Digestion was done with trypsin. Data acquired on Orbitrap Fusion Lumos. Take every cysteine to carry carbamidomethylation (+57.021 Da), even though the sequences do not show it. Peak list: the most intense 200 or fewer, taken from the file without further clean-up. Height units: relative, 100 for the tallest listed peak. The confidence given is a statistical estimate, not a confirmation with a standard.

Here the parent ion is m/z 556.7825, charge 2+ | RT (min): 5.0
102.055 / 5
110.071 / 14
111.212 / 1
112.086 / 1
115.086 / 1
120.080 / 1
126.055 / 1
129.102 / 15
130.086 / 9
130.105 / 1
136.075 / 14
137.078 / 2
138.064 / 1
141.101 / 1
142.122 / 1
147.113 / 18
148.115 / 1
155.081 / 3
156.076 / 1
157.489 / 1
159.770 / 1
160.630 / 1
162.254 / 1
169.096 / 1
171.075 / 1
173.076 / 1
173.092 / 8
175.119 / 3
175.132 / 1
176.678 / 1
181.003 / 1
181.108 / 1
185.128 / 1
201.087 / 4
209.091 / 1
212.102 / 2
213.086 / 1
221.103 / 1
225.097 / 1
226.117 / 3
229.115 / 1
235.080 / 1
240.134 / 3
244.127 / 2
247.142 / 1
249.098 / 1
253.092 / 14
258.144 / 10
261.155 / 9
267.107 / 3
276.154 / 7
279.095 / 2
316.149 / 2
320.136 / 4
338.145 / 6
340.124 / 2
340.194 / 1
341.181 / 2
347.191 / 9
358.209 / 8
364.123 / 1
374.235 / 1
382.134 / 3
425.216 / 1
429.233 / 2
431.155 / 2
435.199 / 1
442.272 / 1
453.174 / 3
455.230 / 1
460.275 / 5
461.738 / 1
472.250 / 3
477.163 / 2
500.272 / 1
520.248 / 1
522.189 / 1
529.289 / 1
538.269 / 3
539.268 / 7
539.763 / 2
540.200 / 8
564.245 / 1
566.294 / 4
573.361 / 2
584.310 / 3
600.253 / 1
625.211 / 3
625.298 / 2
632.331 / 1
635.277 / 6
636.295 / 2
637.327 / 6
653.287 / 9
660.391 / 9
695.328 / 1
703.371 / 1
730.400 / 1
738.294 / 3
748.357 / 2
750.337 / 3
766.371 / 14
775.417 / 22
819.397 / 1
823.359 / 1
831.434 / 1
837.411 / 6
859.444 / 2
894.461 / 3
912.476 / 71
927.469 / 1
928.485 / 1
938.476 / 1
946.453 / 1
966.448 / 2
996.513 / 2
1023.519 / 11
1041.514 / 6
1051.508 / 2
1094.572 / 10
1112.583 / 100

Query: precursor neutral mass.
The m/z less the proton mass (1.00728), all multiplied by 2, is 1111.550 Da.

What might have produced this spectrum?
AEHDSILAEK [0.99]

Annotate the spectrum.
147.11 y1 | 276.15 y2 | 347.19 y3 | 460.28 y4 | 573.36 y5 | 660.39 y6 | 775.42 y7 | 912.48 y8 | 1041.51 y9 | 201.09 b2 | 338.15 b3 | 453.17 b4 | 540.20 b5 | 653.29 b6 | 766.37 b7 | 837.41 b8 | 966.45 b9 | 129.10 y1-H2O | 130.09 y1-NH3 | 258.14 y2-H2O | 894.46 y8-H2O | 320.14 b3-H2O | 522.19 b5-H2O | 635.28 b6-H2O | 748.36 b7-H2O | 819.40 b8-H2O | 173.09 a2 | 185.13 internal LA | 225.10 internal HD-CO | 249.10 internal EH-H2O | 253.09 internal HD | 267.11 internal EH | 316.15 internal DSI | 340.12 internal HDS | 364.12 internal EHD-H2O | 382.13 internal EHD | 429.23 internal DSIL | 102.06 Imm-E | 110.07 Imm-H | 130.11 y1-H2O isotope | 148.12 y1 isotope
Probable second peptide in the scan: APGFRPPSQR (2+), giving 169.10 b2 | 175.12 y1 | 226.12 b3 | 529.29 b5 | 584.31 y5 | 938.48 b9